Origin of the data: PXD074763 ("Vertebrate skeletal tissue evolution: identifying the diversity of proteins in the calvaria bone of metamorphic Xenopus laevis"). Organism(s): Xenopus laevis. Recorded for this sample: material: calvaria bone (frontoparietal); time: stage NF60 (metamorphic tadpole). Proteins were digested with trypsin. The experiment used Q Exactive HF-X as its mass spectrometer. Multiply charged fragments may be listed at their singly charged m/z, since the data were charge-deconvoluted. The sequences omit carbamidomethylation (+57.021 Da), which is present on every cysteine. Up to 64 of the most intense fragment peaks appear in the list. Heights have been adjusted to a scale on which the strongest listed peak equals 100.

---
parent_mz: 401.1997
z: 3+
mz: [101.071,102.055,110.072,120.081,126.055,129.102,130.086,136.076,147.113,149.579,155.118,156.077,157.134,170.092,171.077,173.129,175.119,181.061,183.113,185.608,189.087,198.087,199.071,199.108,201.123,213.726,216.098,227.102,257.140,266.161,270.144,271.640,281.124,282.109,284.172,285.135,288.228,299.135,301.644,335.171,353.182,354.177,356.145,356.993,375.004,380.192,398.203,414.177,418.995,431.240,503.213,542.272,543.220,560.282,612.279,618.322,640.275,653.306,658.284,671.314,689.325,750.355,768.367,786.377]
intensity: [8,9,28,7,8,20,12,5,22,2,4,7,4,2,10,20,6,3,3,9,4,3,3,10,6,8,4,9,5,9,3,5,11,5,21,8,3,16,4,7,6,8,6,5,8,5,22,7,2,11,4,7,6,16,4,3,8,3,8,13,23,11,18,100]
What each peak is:
101.07	a1
102.06	imm(E)
110.07	imm(H)
120.08	imm(F)
129.10	y1-H2O
130.09	y1-NH3
147.11	y1
171.08	int. ST-H2O
173.13	int. TV-CO
183.11	int. TV-H2O
189.09	int. ST
198.09	b2-H2O
199.07	b2-NH3
199.11	int. PE-CO
201.12	int. TV
216.10	b2
227.10	int. PE
257.14	int. FH-CO
266.16	y2-H2O
271.64	y4-H2O 2+
284.17	y2
285.14	int. FH
299.14	b3-H2O
356.15	int. PEE
398.20	b4-H2O
414.18	int. EFH
431.24	y3
503.21	int. PEEF
542.27	y4-H2O
543.22	int. EEFH
560.28	y4
640.28	int. PEEFH
671.31	y5-H2O
689.33	y5
768.37	y6-H2O
786.38	y6
Matches:
  QSTVPEEFHK (99%)
Modified residues: none; Theoretical neutral mass: 1200.5775 Da; Neutral mass: 1200.577 Da